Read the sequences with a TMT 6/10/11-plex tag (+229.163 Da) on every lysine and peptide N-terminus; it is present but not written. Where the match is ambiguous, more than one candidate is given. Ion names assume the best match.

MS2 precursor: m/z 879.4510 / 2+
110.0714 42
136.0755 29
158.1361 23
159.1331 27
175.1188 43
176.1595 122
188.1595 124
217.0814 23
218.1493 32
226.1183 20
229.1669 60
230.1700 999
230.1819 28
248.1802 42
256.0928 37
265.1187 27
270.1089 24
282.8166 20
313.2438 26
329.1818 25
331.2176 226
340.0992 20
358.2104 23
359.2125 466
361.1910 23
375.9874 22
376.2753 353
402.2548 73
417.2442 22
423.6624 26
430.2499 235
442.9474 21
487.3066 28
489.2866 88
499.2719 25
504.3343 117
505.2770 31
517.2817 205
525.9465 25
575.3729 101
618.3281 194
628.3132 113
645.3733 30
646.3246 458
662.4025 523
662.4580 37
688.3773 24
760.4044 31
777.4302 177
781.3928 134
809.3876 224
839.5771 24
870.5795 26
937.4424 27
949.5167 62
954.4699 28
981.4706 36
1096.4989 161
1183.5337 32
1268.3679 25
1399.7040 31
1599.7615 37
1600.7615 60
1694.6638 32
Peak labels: 376.2753 [y1 +K]; 504.3343 [y2 +Q]; 575.3729 [y3 +A]; 662.4025 [y4 +S]; 777.4302 [y5 +D]; 949.5167 [y7 +AT]; 359.2125 [b1 +E]; 430.2499 [b2 +A]; 517.2817 [b3 +S]; 646.3246 [b4 +E]; 809.3876 [b5 +Y]; 981.4706 [b7 +AT]; 1096.4989 [b8 +D]; 1183.5337 [b9 +S]; 487.3066 [y2-NH3]; 645.3733 [y4-NH3]; 760.4044 [y5-NH3]; 499.2719 [b3-H2O]; 628.3132 [b4-H2O]; 331.2176 [a1]; 402.2548 [a2]; 489.2866 [a3]; 618.3281 [a4]; 781.3928 [a5]; 217.0814 [internal-SE]; 136.0755 [Y immonium]; 230.1700 [whole tag]
Possible sequences:
1. EASEYATDSAQK, probability 99%
Modified residues: only the fixed ones
Elemental formula: C69[13C]8H122N16[15N]2O28
Cleavages seen: 10 of 11
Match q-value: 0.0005
Source protein: Uncharacterized protein (KIW84_040763, A0A9D5AKI1)
Protein positions: 416-427

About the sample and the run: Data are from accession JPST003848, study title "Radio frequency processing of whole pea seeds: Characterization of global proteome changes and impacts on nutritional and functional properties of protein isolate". organism=Lathyrus oleraceus subsp. oleraceus. Recorded for this sample: material: seed protein isolate. Proteolysis: trypsin. Mass spectrometer: Q Exactive. Fragmentation method: HCD.